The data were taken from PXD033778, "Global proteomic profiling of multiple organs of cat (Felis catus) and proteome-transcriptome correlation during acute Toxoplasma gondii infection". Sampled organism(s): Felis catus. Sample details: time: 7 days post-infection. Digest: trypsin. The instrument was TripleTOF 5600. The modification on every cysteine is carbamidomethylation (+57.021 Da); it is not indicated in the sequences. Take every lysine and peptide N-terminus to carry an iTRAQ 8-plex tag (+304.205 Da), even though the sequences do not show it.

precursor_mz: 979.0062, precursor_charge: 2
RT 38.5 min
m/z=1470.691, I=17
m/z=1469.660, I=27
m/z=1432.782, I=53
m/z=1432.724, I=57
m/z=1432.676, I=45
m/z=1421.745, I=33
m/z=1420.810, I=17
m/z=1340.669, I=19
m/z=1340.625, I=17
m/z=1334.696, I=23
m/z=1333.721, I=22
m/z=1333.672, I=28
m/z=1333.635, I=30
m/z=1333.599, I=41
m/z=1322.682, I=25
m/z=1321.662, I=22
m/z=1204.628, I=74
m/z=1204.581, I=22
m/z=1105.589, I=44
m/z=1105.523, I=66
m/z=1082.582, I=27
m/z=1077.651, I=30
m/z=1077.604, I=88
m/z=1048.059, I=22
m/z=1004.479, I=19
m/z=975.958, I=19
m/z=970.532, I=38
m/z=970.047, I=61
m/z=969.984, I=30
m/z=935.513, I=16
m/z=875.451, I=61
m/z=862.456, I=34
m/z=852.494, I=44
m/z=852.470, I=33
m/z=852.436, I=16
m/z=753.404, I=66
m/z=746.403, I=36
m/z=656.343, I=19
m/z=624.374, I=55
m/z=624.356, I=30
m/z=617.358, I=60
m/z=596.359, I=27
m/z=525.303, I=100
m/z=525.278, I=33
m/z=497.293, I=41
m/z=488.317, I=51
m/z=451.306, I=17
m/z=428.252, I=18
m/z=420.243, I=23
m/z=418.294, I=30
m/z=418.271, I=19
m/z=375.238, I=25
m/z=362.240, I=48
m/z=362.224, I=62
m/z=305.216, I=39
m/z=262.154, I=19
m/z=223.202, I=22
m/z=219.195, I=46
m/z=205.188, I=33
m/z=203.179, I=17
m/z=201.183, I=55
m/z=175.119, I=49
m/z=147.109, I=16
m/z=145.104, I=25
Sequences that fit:
#1 GYVEVTEEEELLSR: 99%
Mods: only the fixed ones | Formula: C78[13C]7H137N20[15N]O31 | Precursor mass error: -0.8 ppm | Matched intensity: 46% | Cleavages seen: 13 of 13 | Taxon: Felis catus | Residues whose order the peaks leave open: none
Peaks accounted for:
* 175.12 = y1+
* 262.15 = y2+
* 305.22 = cleaved tag
* 362.24 = b1+
* 375.24 = y3+
* 488.32 = y4+
* 497.29 = a2+
* 525.30 = b2+
* 596.36 = a3+
* 617.36 = y5+
* 624.37 = b3+
* 746.40 = y6+
* 753.40 = b4+
* 852.47 = b5+
* 875.45 = y7+
* 935.51 = b6-H2O+
* 969.98 = precursor-H2O++
* 1004.48 = y8+
* 1082.58 = b7+
* 1105.52 = y9+
* 1204.63 = y10+
* 1333.64 = y11+
* 1340.67 = b9+
* 1432.72 = y12+